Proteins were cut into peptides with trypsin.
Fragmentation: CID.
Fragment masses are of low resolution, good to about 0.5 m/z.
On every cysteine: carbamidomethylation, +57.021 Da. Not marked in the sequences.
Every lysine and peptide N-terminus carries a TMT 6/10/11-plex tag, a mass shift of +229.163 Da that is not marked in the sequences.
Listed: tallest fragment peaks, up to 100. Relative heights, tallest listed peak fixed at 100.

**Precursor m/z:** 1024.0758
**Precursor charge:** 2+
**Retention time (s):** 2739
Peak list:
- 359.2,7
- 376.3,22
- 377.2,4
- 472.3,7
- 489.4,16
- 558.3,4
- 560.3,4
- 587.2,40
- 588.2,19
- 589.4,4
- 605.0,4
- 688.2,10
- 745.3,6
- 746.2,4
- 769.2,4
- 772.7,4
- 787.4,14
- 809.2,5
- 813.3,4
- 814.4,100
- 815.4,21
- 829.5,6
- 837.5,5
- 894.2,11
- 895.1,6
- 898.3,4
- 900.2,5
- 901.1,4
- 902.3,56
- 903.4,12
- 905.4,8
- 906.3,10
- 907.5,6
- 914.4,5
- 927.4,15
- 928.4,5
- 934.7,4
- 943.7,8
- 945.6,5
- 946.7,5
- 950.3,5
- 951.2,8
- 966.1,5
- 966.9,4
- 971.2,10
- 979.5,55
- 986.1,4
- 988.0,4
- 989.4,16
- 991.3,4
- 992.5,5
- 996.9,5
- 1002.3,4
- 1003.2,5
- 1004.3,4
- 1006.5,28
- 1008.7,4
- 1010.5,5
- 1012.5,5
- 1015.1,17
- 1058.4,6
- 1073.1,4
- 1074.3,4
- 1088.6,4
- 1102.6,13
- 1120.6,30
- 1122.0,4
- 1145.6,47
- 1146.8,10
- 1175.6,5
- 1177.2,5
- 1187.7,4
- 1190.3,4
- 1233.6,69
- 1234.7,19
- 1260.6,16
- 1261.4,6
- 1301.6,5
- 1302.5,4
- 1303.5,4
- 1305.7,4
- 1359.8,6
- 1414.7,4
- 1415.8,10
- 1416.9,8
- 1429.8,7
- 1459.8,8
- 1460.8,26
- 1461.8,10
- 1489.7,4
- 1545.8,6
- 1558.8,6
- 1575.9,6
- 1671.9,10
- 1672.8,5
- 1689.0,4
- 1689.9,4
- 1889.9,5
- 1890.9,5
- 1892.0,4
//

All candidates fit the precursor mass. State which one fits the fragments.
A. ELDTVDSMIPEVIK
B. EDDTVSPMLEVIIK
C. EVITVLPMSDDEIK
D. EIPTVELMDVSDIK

A fits best. In terms of matched b and y ions, the counts are 23 for A, 10 for B, 8 for C and 11 for D.

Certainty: near certain, 99%
Interpreted peaks:
y1+ 376.3
y1+ 13C 377.2
y2+ 489.4
b3+ 587.2
b4+ 688.2
b5+ 787.4
y5+ 814.4
y5+ 13C 815.4
b6+ 902.3
b6+ 13C 903.4
y6+ 927.4
y6+ 13C 928.4
b7+ 989.4
prec-H2O++ 1015.1
b8-H2O+ 1102.6
b8+ 1120.6
y8+ 1145.6
y8+ 13C 1146.8
b9+ 1233.6
b9+ 13C 1234.7
y9+ 1260.6
y9+ 13C 1261.4
y10+ 1359.8
b11+ 1459.8
y11+ 1460.8
y11+ 13C 1461.8
y12+ 1575.9
b13+ 1671.9
b13+ 13C 1672.8
y13+ 1689.0
y13+ 13C 1689.9